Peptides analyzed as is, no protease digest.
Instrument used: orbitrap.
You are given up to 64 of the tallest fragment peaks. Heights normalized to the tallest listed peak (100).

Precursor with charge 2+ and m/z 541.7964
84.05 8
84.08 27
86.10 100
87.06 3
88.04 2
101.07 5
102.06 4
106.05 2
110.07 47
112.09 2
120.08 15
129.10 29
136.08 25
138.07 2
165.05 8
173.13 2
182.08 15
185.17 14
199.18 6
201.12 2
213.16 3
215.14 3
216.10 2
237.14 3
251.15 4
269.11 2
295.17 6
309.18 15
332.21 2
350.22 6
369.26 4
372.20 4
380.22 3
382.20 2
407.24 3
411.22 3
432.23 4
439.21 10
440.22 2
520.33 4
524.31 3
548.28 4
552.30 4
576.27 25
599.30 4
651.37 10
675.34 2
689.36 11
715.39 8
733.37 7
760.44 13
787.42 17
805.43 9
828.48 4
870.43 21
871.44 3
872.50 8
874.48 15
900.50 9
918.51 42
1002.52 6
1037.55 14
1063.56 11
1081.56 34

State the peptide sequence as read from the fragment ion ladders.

For the precursor at m/z 541.7964 in charge state 2+, the neutral mass is 1081.578 Da.

The y series is read from the C-terminus and starts from water plus a proton (19.018):
y1 182.08: +163.06 = Y
y2 295.17: +113.09 = L/I
y3 432.23: +137.06 = H
y? 733.37: +301.14 = a stretch of undetermined residues
y? 870.43: +137.06 = H
What is left from the last y ion to MH+: 212.16 = a gap (could be L/I + V, in either order)

In the b series, reading runs from the N-terminus and begins at a proton (1.007):
b2 213.16: +212.15 = a gap (could be L/I + V, in either order)
b3 350.22: +137.06 = H
b4 407.24: +57.02 = G
b5 520.33: +113.09 = L/I
b6 651.37: +131.04 = M
From the last b ion up to MH+ less water: 413.20 = a stretch of undetermined residues

These singly charged ions give only part of the sequence: [212.15]HGLMHLY. I and L are not distinguished.

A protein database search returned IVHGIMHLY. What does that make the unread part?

212.15 Da is IV, whose residues add up to 212.152.
The whole peptide comes to 1081.574 Da, against 1081.578 measured.

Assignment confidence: very high, 99%
Marked peaks: Imm-L/I at 86.10, Imm-H at 110.07, Imm-Y at 136.08, y1 at 182.08, a2 at 185.17, b2 at 213.16, y2 at 295.17, b3-H2O at 332.21, b3 at 350.22, b4 at 407.24, y3 at 432.23, internal HGIM at 439.21, b5 at 520.33, b6 at 651.37, y6 at 733.37, y7 at 870.43